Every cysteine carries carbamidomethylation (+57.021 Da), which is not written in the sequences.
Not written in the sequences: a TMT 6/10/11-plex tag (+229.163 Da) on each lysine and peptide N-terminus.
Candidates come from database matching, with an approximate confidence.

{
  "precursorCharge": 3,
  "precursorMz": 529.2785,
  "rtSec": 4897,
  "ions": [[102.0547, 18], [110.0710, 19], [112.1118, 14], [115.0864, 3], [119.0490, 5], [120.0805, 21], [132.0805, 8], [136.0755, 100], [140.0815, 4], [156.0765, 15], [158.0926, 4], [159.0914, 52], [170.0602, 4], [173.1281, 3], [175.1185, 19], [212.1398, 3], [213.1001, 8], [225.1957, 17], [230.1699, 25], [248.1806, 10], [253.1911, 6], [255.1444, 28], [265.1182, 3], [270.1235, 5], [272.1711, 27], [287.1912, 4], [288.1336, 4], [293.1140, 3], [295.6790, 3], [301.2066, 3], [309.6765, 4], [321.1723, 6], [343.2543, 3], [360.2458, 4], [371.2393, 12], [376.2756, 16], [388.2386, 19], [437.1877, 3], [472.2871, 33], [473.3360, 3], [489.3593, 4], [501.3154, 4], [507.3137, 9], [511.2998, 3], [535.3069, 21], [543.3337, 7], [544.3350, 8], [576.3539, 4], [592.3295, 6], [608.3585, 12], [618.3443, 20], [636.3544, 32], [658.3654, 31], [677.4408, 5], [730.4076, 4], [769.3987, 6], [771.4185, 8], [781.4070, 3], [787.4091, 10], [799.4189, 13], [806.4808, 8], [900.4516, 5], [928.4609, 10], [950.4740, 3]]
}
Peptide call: GTFTYEWTVPR - very high
Modified residues: only the fixed ones | Formula: C72[13C]4H109N16[15N]O20 | Precursor error: -0.2 ppm | Intensity explained: 73% | Bond coverage: 10 of 10 | Organism: Bos taurus | Observed mass: 1584.814 Da
Explained peaks: 136.08 = immonium Y, 159.09 = immonium W, 472.29 = y_4, 636.35 = b_4, 658.37 = y_5, 255.14 = y_2-NH3, 272.17 = y_2, 230.17 = tag ion, 535.31 = b_3, 120.08 = immonium F, 618.34 = b_4-H2O, 388.24 = b_2, 175.12 = y_1, 102.05 = immonium E, 799.42 = b_5, 371.24 = y_3, 608.36 = a_4, 787.41 = y_6, 928.46 = b_6, 507.31 = a_3, 771.42 = a_5, 769.40 = y_6-H2O, 321.17 = y_5-NH3(2+), 270.12 = WT-H2O internal, 360.25 = a_2, 158.09 = y_1-NH3, 288.13 = WT internal, 287.19 = b_1, 265.12 = TY internal, 950.47 = y_7, 293.11 = YE internal, 781.41 = b_5-H2O

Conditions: Derived from Bos taurus. The study asked whether the serum proteome of dairy cows reveals biomarkers of retained placenta. Serum collected 12-24 h after calving from 9 cows with retained placenta and 6 with physiologic puerperium was compared by TMT-labelled LC-MS/MS, with each run holding five samples plus a pooled internal standard. Conditions of this sample: material: serum; time: 12-24 h after calving; mixed groups: retained placenta and physiologic puerperium samples plus pooled internal standard. Cleaved with trypsin. Measured on Q Exactive.